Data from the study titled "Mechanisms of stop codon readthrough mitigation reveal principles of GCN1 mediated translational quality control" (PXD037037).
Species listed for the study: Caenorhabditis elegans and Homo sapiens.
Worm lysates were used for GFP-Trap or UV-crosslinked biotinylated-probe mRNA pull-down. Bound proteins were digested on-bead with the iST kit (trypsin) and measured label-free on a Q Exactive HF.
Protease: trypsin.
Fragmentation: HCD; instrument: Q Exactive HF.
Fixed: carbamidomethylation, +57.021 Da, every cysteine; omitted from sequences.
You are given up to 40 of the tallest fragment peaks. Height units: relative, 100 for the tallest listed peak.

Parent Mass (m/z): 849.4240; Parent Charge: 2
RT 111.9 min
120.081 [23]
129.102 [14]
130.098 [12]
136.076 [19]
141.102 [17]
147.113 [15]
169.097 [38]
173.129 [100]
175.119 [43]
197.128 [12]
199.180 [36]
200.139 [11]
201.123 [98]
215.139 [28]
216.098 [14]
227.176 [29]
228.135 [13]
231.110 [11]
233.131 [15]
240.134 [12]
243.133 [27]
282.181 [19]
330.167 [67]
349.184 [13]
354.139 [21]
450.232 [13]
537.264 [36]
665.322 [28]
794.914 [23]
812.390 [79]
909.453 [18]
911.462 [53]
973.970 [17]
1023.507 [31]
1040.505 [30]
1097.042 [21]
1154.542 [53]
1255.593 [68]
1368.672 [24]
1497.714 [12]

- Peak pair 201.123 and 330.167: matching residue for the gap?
  The residue matching the gap of 129.044 is glutamate (E), residue mass 129.043.

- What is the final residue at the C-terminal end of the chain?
  Arginine, i.e. R.

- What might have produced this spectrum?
  SLELTNEVFQSTSSR
Assignment confidence: 0.99

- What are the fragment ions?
  immonium F 120.08
a2 173.13
y1 175.12
int. LT-H2O 197.13
b2 201.12
int. LT 215.14
int. TN 216.10
int. LE 243.13
b3 330.17
y3 349.18
y4 450.23
y5 537.26
y6 665.32
y7 812.39
y8 911.46
y9 1040.51
y10 1154.54
y11 1255.59
y12 1368.67
y13 1497.71

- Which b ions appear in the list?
  b2 and b3.

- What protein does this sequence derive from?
  Histone RNA hairpin-binding protein (cdl-1, Q09599, Caenorhabditis elegans), residues 92 to 106.

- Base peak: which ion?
  m/z 173.129 is due to a2, that is, the first 2 residues (SL), charge 1+, minus CO.

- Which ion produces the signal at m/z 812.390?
  The annotation at m/z 812.390 is y7, which stands for the last 7 residues (FQSTSSR), charge 1+.